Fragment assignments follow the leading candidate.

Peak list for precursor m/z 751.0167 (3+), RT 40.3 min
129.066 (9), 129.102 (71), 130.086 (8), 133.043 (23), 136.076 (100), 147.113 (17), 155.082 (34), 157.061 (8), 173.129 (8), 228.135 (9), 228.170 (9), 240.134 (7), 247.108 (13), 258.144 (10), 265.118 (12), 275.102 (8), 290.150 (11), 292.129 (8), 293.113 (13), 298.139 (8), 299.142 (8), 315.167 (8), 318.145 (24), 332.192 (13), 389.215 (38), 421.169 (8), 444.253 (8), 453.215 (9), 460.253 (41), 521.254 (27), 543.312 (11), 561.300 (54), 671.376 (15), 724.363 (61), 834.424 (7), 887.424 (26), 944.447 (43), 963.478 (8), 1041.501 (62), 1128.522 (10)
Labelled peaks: 147.113: y1 +K | 332.192: y3 +GQ | 389.215: y4 +G | 460.253: y5 +A | 561.300: y6 +T | 724.363: y7 +Y | 887.424: y8 +Y | 944.447: y9 +G | 1041.501: y10 +P | 521.254: y10 2+ | 1128.522: y11 +S | 228.170: b2 +VK | 543.312: b5 +ESV | 671.376: b6 +Q | 963.478: b8 +YE | 129.102: y1-H2O | 130.086: y1-NH3 | 258.144: y2-NH3 | 315.167: y3-NH3 | 129.066: AG internal | 155.082: PG internal | 228.135: VQ internal | 247.108: YT-H2O internal | 265.118: YT internal | 275.102: YE-H2O internal | 292.129: QY internal | 293.113: YE internal | 318.145: PGY internal | 421.169: QYE internal | 133.043: C(cam) immonium | 136.076: Y immonium
Top candidate: VKESVQYEC[Carbamidomethyl]SPGYYTAGGQK
Posterior probability: 99%
Modifications: carbamidomethylation on C9 | Formula: C98H147N25O34S | Intensity explained: 91% | Bonds covered: 14 of 19 | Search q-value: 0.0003 | Observed mass: 2250.028 Da | Order taken from the database: V1-K2, E3-V5, Y7-E8, G18-Q19

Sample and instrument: Proteolytic enzyme: trypsin. Data were collected with HCD fragmentation on Q Exactive.